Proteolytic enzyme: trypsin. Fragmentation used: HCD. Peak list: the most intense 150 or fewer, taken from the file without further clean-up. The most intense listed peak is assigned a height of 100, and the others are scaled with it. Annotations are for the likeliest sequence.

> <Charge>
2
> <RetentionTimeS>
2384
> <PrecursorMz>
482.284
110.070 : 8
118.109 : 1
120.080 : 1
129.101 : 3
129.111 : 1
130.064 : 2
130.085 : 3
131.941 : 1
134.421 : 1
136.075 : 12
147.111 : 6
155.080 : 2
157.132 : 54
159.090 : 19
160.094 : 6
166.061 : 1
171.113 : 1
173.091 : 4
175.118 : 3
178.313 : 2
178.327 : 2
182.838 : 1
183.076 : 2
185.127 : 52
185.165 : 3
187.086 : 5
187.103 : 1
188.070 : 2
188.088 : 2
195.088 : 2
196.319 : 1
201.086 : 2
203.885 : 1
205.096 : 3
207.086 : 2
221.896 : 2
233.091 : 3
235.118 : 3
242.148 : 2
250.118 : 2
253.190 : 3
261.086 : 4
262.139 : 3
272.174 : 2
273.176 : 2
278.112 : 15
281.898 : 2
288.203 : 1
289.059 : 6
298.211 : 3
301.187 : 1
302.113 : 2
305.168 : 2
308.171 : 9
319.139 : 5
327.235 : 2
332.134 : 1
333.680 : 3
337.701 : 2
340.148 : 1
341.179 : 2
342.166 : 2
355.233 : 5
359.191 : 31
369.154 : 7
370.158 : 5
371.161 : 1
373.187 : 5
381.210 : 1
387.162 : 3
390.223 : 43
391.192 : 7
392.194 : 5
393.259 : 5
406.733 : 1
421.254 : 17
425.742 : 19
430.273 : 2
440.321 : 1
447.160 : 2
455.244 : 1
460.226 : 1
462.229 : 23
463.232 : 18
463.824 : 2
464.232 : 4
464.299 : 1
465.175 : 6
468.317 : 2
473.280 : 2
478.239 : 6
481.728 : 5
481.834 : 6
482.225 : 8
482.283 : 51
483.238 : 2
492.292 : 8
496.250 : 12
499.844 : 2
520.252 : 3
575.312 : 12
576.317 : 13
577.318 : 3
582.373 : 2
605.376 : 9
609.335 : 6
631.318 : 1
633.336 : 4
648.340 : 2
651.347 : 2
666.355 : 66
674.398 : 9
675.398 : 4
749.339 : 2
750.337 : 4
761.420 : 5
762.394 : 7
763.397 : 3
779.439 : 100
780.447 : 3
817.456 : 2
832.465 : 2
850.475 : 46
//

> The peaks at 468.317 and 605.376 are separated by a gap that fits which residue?
With a residue mass of 137.059, histidine (H) matches the gap of 137.059.

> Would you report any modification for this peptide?
Nope.

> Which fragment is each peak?
y1 (147.11) | y2 (262.14) | y3 (359.19) | y4 (496.25) | y5 (609.34) | y5(2+) (305.17) | y6 (666.36) | y6(2+) (333.68) | y7 (779.44) | y7(2+) (390.22) | y8 (850.48) | y8(2+) (425.74) | b2 (185.13) | b3 (298.21) | b4 (355.23) | b5 (468.32) | b6 (605.38) | b8 (817.46) | y1-18 (129.10) | y1-17 (130.09) | y3-18 (341.18) | y3-17 (342.17) | y4-18 (478.24) | y6-18 (648.34) | y8-18 (832.47) | a2 (157.13) | a4 (327.24) | a5 (440.32) | parent-18(2+) (473.28) | parent(2+) (482.28) | int LG (171.11) | int HP (235.12) | int ALG (242.15) | int GLH (308.17) | int LGLH (421.25) | int LHPD (463.23) | Imm-H (110.07) | int LHPD 13C (464.23) | y7 13C (780.45)

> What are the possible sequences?
LALGLHPDK
Conf.: very high, 99%